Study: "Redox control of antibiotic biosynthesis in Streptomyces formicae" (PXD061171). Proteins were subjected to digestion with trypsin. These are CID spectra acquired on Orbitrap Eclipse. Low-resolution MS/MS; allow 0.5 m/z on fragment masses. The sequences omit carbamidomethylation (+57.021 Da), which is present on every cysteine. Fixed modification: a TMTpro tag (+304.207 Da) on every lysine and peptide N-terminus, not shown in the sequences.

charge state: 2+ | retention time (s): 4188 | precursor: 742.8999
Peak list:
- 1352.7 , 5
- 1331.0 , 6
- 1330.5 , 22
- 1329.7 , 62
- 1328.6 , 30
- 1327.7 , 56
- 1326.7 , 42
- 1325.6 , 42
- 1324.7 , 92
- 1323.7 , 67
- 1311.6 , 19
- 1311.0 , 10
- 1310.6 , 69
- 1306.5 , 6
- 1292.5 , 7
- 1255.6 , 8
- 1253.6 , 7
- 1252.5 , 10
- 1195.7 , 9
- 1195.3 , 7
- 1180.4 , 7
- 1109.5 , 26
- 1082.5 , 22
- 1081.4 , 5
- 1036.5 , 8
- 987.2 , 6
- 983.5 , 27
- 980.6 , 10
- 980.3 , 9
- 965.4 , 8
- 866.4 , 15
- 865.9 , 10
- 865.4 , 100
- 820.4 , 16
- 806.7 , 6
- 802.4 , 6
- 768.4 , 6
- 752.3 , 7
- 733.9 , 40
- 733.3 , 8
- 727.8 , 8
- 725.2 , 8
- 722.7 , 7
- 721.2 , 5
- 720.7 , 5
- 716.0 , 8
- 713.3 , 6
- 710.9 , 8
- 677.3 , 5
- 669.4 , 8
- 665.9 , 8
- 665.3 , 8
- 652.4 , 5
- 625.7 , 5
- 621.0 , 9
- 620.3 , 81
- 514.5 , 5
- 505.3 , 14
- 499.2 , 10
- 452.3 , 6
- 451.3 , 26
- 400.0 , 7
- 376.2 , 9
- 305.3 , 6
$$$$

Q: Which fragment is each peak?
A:
| m/z | ion |
|---|---|
| 665.3 | y5 |
| 752.3 | y6 |
| 865.4 | y7 |
| 980.6 | y8 |
| 1109.5 | y9 |
| 376.2 | b1 |
| 505.3 | b2 |
| 620.3 | b3 |
| 733.3 | b4 |
| 820.4 | b5 |
| 983.5 | b6 |
| 1082.5 | b7 |
| 1195.7 | b8 |
| 1310.6 | b9 |
| 802.4 | b5-18 |
| 965.4 | b6-18 |
| 733.9 | precursor-18^2+ |

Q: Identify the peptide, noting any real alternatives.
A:
- AEDLSYVIDR	99%

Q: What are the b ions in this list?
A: b1, b2, b3, b4, b5, b6, b7, b8 and b9.

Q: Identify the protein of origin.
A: Lipase (Secreted protein) (KY5_0236, A0A291Q182), residues 222 to 231.

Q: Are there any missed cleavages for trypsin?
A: No, none.